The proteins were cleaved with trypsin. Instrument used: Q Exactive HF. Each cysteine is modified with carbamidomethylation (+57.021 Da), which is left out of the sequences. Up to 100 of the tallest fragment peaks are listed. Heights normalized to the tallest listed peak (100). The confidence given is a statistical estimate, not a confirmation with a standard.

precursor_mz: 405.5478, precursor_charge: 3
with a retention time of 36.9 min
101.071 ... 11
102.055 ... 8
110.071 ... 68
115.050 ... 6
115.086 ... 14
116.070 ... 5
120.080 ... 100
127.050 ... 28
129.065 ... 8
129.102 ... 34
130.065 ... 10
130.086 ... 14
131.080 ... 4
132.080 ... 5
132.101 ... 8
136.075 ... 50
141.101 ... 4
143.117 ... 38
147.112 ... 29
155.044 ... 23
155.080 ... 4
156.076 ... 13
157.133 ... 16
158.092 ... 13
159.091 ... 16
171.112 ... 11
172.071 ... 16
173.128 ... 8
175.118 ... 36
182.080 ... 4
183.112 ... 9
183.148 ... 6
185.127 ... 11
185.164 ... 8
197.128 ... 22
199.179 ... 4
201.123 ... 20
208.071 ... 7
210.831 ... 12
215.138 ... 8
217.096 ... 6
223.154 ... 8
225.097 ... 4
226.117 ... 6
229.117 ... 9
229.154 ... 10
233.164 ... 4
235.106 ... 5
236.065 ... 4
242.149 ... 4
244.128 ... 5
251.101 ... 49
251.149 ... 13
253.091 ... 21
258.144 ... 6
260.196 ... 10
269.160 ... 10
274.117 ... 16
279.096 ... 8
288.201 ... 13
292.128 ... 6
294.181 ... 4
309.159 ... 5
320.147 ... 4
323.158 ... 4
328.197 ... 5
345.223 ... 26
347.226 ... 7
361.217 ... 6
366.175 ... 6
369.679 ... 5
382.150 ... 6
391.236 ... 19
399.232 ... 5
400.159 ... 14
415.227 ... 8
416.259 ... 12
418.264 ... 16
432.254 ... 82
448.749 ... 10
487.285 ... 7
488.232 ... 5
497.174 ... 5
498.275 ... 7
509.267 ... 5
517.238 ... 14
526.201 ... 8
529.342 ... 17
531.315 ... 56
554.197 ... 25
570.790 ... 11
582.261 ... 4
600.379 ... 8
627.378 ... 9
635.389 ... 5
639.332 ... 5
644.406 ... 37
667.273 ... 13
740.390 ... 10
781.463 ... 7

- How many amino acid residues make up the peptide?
  A total of 11 residues.

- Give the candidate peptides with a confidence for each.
    GNFDHIVSGLR | almost certain

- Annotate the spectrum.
  y1	175.118
y2	288.201
y3	345.223
y4	432.254
y6	644.406
y7	781.463
y7 2+	391.236
y8 2+	448.749
b2	172.071
y1-NH3	158.092
y3-NH3	328.197
y4-NH3	415.227
y6-NH3	627.378
y10-NH3 2+	570.790
b2-NH3	155.044
b5-NH3	554.197
internal GL-CO	143.117
internal GL	171.112
internal HI-CO	223.154
internal DH-CO	225.097
internal VSG-H2O	226.117
internal VSG	244.128
internal HI	251.149
internal DH	253.091
internal SGL	258.144
internal DHI	366.175
internal FDH	400.159
immonium H	110.071
immonium F	120.080

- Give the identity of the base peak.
  That's immonium F at m/z 120.080, in other words the immonium ion of phenylalanine.